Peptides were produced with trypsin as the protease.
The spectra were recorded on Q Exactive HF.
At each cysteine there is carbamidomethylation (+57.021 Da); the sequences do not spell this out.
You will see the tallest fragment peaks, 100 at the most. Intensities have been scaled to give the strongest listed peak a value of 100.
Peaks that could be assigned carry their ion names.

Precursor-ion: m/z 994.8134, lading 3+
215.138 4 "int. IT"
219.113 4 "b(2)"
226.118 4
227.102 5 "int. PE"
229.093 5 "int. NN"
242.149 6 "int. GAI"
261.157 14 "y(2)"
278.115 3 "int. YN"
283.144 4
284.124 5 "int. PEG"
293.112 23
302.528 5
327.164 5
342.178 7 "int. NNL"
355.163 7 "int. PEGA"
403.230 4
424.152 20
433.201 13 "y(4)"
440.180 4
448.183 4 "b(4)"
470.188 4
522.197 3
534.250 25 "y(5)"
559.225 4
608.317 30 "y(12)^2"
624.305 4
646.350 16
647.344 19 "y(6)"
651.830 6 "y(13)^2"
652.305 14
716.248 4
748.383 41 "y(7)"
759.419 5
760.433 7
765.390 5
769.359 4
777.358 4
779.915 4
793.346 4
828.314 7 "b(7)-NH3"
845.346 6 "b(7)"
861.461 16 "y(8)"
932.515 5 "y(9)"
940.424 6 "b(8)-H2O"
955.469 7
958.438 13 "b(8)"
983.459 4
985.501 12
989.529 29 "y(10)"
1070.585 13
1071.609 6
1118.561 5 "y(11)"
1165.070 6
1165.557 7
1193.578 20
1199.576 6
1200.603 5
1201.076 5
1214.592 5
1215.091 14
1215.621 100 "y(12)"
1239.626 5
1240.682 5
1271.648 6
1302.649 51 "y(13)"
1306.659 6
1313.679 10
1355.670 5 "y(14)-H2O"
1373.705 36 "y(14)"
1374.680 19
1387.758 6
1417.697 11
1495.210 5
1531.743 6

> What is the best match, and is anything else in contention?
AFNDSYFIFYNNLASPEGAITLTGDNK
Reliability: high
Competing matches: n/a